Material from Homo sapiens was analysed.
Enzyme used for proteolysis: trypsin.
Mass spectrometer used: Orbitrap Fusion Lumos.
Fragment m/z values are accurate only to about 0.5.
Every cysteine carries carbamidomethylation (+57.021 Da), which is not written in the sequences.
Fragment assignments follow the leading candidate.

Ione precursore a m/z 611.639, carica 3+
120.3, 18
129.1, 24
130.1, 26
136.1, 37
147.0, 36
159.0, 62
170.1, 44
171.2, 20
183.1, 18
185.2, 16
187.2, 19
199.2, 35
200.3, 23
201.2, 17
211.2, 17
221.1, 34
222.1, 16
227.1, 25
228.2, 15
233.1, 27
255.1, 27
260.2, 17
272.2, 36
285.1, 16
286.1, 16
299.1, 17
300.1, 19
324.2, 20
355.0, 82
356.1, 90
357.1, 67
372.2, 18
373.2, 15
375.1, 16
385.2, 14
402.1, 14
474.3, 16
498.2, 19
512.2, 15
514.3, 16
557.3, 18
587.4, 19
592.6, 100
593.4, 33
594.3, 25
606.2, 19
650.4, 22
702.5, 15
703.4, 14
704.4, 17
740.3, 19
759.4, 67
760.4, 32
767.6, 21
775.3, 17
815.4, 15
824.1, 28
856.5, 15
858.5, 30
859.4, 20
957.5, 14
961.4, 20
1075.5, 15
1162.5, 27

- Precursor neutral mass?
  First m/z − 1.00728, then × 3: 1831.895 Da.

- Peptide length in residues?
  Its length is 15 residues.

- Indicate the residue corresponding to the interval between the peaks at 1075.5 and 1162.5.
  The residue matching the gap of 87.0 is serine (S), residue mass 87.0.

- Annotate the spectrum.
  147.0 [y1] | 260.2 [y2] | 187.2 [y3++] | 1075.5 [y9] | 1162.5 [y10] | 650.4 [y11++] | 767.6 [y13++] | 512.2 [y13+++] | 824.1 [y14++] | 300.1 [b2] | 815.4 [b7] | 129.1 [y1-H2O] | 272.2 [a2] | 740.3 [y6 or b6-H2O] | 136.1 [imm(Y)] | 159.0 [imm(W)]

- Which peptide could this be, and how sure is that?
  WLSFHSGYDFGYLIK (confidence 99%)

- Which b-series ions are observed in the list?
  b2 and b7.